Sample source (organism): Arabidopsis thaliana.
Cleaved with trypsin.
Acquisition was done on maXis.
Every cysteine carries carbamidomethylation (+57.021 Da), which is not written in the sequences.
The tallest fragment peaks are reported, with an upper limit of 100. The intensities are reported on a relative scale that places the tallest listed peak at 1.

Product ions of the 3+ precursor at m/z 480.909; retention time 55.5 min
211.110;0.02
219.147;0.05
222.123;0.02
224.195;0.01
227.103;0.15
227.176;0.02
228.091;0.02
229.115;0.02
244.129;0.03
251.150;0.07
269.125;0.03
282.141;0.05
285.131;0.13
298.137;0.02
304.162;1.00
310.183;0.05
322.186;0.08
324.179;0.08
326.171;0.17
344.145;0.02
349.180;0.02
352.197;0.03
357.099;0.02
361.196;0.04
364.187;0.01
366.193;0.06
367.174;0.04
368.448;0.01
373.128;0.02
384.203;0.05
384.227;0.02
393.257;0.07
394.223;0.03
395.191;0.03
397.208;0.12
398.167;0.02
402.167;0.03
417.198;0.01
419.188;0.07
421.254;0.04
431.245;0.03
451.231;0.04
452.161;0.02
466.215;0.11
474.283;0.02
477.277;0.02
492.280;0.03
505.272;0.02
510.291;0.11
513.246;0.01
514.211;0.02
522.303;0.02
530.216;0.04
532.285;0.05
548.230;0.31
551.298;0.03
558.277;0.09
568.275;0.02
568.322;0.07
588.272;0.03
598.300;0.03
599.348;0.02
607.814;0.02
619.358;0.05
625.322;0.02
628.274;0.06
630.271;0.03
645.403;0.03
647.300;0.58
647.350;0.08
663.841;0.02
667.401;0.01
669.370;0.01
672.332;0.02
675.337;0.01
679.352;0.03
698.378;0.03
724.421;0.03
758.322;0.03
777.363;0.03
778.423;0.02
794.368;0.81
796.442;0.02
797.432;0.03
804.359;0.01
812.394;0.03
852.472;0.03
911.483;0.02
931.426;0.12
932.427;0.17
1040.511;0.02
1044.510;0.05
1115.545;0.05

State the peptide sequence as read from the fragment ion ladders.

The uncharged mass of the precursor at m/z 480.909 (3+) is 1439.705 Da.

y ladder as read from the C-terminus, with water plus a proton (19.018) as the base:
y2 304.162: +285.144 = tentatively E + R, or V + W, order unknown
y3 419.188: +115.026 = D
y4 548.230: +129.042 = E
y5 647.300: +99.070 = V
y6 794.368: +147.068 = F
y7 931.426: +137.058 = H
y8 1044.510: +113.084 = L/I
y9 1115.545: +71.035 = A
From the last y ion to the intact peptide (MH+): 325.17 = an open gap

The b ions, taken from the N-terminus, build up from a proton (1.007):
b2 227.103: +226.096 = tentatively E + P, order unknown
b3 326.171: +99.068 = V
b4 397.208: +71.037 = A
b5 510.291: +113.083 = L/I
b6 647.350: +137.059 = H

Result: (226.096 Da)VALHFVED(285.144 Da), incomplete where a mass is shown. Read L as L or I.

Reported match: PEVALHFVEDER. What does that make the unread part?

PE weighs 226.095, for the gap of 226.096.
ER weighs 285.144, for the gap of 285.144.
The whole peptide comes to 1439.704 Da, against 1439.705 measured.

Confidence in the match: high, 99%
Peak identities:
| m/z | ion |
|---|---|
| 227.10 | b2 |
| 251.15 | int(LH) |
| 304.16 | y2 |
| 322.19 | int(ALH) |
| 324.18 | b6++ |
| 326.17 | b3 |
| 344.15 | int(VED) |
| 384.20 | int(HFV) |
| 397.21 | b4 |
| 419.19 | y3 |
| 421.25 | int(VALH) |
| 466.22 | y7++ |
| 492.28 | b5-H2O |
| 510.29 | b5 |
| 513.25 | int(HFVE) |
| 530.22 | y4-H2O |
| 548.23 | y4 |
| 558.28 | y9++ |
| 607.81 | y10++ |
| 619.36 | a6 |
| 630.27 | y5-NH3 |
| 647.30 | y5 |
| 647.35 | b6 |
| 672.33 | y11++ |
| 794.37 | y6 |
| 931.43 | y7 |
| 1044.51 | y8 |
| 1115.55 | y9 |